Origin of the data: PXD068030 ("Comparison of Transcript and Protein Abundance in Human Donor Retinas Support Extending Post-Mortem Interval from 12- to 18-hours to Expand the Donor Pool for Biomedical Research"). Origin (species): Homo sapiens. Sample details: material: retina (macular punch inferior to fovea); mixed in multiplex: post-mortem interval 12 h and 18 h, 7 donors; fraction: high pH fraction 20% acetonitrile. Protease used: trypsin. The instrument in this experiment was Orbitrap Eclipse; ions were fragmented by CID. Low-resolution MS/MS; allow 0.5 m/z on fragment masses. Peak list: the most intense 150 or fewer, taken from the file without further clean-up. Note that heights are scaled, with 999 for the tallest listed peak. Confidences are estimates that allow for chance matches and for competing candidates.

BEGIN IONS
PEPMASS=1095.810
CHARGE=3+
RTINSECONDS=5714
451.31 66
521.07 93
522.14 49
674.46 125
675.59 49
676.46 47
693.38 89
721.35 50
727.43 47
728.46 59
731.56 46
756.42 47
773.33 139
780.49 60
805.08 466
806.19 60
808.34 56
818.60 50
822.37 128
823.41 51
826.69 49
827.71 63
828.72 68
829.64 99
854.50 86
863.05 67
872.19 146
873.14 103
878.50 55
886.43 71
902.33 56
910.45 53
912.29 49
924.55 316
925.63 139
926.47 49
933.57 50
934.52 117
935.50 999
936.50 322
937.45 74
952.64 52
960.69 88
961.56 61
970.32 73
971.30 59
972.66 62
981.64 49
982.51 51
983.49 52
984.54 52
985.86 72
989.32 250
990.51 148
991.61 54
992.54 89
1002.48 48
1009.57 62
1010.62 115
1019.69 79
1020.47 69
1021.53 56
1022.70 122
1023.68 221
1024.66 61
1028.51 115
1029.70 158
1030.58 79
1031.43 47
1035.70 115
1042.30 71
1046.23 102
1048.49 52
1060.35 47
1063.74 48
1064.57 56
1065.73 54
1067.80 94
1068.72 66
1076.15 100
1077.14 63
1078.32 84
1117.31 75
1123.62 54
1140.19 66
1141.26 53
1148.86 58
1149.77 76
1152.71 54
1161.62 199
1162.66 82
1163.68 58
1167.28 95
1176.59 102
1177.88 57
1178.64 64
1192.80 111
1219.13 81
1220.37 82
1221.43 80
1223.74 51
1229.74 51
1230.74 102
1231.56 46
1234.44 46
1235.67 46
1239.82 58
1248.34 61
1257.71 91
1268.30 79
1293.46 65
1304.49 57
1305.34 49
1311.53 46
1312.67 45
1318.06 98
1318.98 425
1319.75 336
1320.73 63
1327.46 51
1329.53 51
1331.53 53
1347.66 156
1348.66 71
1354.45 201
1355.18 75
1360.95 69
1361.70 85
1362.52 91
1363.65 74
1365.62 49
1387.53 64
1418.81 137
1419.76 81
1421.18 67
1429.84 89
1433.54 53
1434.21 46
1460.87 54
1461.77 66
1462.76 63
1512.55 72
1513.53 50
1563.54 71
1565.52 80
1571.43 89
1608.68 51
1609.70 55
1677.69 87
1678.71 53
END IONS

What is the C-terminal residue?
Tyrosine, written Y.

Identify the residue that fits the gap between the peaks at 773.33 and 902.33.
Spacing 129.00 -> glutamate (E), residue mass 129.04.

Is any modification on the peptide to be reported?
Yes, modified as follows: a TMTpro tag on the N-terminus and carbamidomethylation on C1.

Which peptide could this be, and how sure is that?
- [+304.2071]-C[+57.0215]VEELPEWNFDGSSTLQSEGSNSDMY, very strong

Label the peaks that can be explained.
b8(2+) = 674.46 | b3 = 693.38 | y7 = 773.33 | b10(2+) = 805.08 | b4 = 822.37 | b4 M+1 = 823.41 | y8 = 902.33 | b13(2+) = 934.52 | b5 = 935.50 | b5 M+1 = 936.50 | y9 = 989.32 | y9 M+1 = 990.51 | b15(2+) = 1028.51 | b16-H2O(2+) = 1076.15 | b7 = 1161.62 | b7 M+1 = 1162.66 | b18(2+) = 1192.80 | y12 = 1331.53 | b8 = 1347.66 | b8 M+1 = 1348.66 | b23(2+) = 1429.84 | b9 = 1461.77 | b9 M+1 = 1462.76 | y16 = 1677.69 | y16 M+1 = 1678.71

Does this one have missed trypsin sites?
There are none.

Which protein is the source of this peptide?
Glutamine synthetase (GLUL, P15104), residues 53 to 78.